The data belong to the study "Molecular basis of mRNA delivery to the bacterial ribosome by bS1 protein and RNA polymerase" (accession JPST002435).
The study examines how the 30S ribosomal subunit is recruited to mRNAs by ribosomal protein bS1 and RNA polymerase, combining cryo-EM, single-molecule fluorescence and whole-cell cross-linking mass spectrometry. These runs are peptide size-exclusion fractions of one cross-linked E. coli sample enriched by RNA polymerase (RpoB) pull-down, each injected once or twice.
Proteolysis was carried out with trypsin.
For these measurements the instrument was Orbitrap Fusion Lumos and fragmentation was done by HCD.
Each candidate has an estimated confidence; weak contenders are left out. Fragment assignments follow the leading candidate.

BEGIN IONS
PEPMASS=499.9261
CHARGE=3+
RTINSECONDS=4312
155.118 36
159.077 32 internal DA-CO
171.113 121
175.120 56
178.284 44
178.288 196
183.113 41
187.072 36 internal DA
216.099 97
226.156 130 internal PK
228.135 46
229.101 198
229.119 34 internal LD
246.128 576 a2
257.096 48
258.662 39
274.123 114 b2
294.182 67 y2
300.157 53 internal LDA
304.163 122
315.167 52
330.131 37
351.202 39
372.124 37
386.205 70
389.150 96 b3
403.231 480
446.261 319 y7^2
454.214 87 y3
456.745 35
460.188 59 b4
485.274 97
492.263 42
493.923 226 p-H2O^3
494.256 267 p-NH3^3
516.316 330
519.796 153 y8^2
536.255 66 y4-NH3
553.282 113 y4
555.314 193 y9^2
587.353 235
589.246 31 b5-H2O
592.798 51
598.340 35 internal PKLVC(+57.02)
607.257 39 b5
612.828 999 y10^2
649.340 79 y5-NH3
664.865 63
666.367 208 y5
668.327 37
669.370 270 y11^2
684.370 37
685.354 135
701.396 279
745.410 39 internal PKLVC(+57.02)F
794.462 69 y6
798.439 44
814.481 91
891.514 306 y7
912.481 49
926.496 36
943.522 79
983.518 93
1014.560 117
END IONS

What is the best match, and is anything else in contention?
C(+57.02)LDAFPKLVC(+57.02)FK
How sure: 0.99
Lower-ranked matches: n/a

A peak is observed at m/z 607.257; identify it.
m/z 607.257 is assigned as b5, that is, the first 5 residues (CLDAF), charge 1+.

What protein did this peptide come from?
Glutathione S-transferase class-mu 26 kDa isozyme (P08515, Schistosoma japonicum), residues 169 to 180.